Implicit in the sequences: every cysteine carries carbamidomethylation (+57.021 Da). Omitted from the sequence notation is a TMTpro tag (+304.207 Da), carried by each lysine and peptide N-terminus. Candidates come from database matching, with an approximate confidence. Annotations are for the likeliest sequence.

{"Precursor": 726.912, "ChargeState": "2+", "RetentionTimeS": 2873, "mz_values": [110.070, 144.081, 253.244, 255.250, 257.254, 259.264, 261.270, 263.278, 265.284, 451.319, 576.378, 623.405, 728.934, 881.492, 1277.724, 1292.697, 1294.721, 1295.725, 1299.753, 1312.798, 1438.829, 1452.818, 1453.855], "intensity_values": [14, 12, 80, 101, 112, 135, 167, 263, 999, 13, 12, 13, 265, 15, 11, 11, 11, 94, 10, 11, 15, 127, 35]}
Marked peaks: 110.070: imm(H) | 451.319: y1 | 1452.818: precursor
Peptide call: NFNAGGHK
Conf.: 60%
Lower-ranked matches: -

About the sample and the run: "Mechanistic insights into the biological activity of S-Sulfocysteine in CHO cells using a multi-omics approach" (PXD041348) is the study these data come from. Organism of origin: Cricetulus griseus. Sample details: run type: fraction series; strain: CHO-K1 GS; material: cells; extract: tryptic peptides, high pH reversed-phase fraction; fraction: fraction 3. The peptides come from proteins digested with trypsin. Spectra from timsTOF Pro.